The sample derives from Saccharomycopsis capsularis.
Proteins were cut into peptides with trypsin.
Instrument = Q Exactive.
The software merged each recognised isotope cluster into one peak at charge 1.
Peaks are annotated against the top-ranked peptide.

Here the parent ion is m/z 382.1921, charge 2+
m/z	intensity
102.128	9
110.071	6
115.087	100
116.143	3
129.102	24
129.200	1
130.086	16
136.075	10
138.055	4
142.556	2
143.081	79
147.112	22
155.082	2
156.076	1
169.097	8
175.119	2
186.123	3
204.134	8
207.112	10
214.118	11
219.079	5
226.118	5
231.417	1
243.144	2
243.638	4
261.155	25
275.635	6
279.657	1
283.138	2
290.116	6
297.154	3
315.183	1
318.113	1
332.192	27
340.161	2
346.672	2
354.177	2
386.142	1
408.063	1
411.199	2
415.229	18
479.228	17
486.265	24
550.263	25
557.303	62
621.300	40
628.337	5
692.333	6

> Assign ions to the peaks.
y1+ 147.112, y2+ 204.134, y3+ 261.155, y4+ 332.192, y5+ 479.228, y6+ 550.263, y6++ 275.635, y7+ 621.300, y8+ 692.333, y8++ 346.672, b2+ 143.081, b3+ 214.118, y1-H2O+ 129.102, y1-NH3+ 130.086, y3-H2O+ 243.144, y5-CH4SO+ 415.229, y6-CH4SO+ 486.265, y6-CH4SO++ 243.638, y7-CH4SO+ 557.303, y8-CH4SO+ 628.337, a2+ 115.087, a3+ 186.123, AM(ox) internal 219.079, AAM(ox) internal 290.116

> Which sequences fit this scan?
- AAAAM(ox)AGGK	very strong

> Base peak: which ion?
For m/z 115.087, the assignment is a2+: the first 2 residues (AA), charge 1+, minus CO.

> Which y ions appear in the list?
y1, y2, y3, y4, y5, y6, y7 and y8.